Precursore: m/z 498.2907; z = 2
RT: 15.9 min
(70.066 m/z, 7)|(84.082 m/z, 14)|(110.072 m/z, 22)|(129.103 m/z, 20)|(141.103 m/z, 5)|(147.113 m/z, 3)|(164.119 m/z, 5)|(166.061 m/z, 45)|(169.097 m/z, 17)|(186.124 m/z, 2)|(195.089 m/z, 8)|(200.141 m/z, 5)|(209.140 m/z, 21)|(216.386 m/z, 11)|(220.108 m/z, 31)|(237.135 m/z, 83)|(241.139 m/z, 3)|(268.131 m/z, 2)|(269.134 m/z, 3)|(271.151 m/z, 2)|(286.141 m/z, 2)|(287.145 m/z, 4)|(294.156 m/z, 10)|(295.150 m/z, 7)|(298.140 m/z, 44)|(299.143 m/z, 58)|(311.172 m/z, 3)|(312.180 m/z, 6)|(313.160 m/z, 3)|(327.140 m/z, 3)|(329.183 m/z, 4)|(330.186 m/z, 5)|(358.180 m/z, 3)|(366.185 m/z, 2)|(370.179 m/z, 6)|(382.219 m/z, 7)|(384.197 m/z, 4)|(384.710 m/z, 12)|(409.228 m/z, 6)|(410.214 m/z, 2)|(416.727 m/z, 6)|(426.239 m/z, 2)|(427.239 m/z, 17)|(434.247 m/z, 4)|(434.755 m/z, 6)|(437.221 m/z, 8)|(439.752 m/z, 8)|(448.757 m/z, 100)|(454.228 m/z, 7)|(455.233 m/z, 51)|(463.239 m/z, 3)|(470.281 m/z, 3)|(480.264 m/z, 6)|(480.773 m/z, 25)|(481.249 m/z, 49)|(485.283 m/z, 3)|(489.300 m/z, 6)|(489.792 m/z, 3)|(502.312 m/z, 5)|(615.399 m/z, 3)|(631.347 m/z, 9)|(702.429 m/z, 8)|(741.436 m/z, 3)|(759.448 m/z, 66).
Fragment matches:
147.113	y1 +K
502.312	y5
615.399	y6 +L
702.429	y7 +S
759.448	y8 +G
448.757	y9^2 +H
237.135	b2 +VH
294.156	b3 +G
129.103	y1-H2O
186.124	y2-H2O
485.283	y5-NH3
741.436	y8-H2O
439.752	y9-H2O^2
416.727	b9-NH3^2
209.140	a2
329.183	int GSLA
84.082	Imm-K-NH3
110.072	Imm-H
Peptide: VHGSLARAGK (confidence 99%)
Modified residues: none
Calculated monoisotopic mass: 994.5672 Da
Precursor error: -0.4 ppm
Matched intensity: 42%
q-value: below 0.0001
Protein: Ubiquitin-like FUBI-ribosomal protein eS30 fusion protein (Fau, P62862)
Residues: 76-85
Species: Mus musculus
Stretches of unproven order: A6-G9

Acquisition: The sample material stems from Mus musculus. Sample conditions: strain: NRAS-mutated mouse melanoma cells; material: cultured melanoma cells; medium: HAM F-12 with 10% fetal bovine serum; extract: anti-ARAF immunoprecipitation, on-bead tryptic digest. The peptides result from digestion with trypsin. Recorded with HCD fragmentation (instrument: Q Exactive HF-X).